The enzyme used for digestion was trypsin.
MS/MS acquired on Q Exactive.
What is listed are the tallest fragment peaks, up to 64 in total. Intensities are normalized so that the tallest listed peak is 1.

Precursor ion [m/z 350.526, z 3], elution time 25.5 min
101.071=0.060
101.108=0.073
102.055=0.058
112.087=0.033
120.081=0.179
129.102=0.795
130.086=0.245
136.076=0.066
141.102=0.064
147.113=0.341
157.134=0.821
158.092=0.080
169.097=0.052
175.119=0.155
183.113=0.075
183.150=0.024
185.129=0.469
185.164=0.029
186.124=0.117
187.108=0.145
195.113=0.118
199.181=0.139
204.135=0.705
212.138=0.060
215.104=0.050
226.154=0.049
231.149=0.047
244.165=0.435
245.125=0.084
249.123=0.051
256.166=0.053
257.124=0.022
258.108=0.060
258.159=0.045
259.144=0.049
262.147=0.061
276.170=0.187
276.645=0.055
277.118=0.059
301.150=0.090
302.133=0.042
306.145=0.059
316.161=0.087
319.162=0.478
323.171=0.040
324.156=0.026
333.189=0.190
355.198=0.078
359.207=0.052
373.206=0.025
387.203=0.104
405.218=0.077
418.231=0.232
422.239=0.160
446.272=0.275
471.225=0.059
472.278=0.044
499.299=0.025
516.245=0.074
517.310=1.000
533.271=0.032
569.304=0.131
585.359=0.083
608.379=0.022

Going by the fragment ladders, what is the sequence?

The neutral mass calculated from the precursor m/z 350.526 and charge 3+ is 1048.556 Da.

y series, read from the C-terminus, starting from water plus a proton (19.018):
y1 147.113: +128.095 = K
y2 204.135: +57.022 = G
y3 319.162: +115.027 = D
y4 418.231: +99.069 = V
What is left from the last y ion to MH+: 631.33 = a stretch that the mass alone does not identify

b series | from N-terminus | start H+ (1.007):
b2 276.170: +275.163 = a gap that may be F + K (this step gives no order)
b3 405.218: +129.048 = E
b4 533.271: +128.053 = Q

From b 533.271, y 418.231 and the neutral mass: 99.07 = V

Combined: <275.163>EQVVDGK. These steps give only the mass of each gap.

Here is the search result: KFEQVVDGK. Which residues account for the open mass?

275.163 = KF (calculated 275.163)
The whole peptide comes to 1048.555 Da, against 1048.556 measured.

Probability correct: 0.99
Annotation: [(101.071, "Imm-Q"), (101.108, "a_1"), (102.055, "Imm-E"), (120.081, "Imm-F"), (129.102, "y_1-H2O"), (130.086, "y_1-NH3"), (147.113, "y_1"), (186.124, "y_2-H2O"), (187.108, "y_2-NH3"), (204.135, "y_2"), (258.159, "b_2-H2O"), (259.144, "b_2-NH3"), (276.170, "b_2"), (301.150, "y_3-H2O"), (302.133, "y_3-NH3"), (319.162, "y_3"), (387.203, "b_3-H2O"), (405.218, "b_3"), (418.231, "y_4"), (516.245, "b_4-NH3"), (533.271, "b_4")]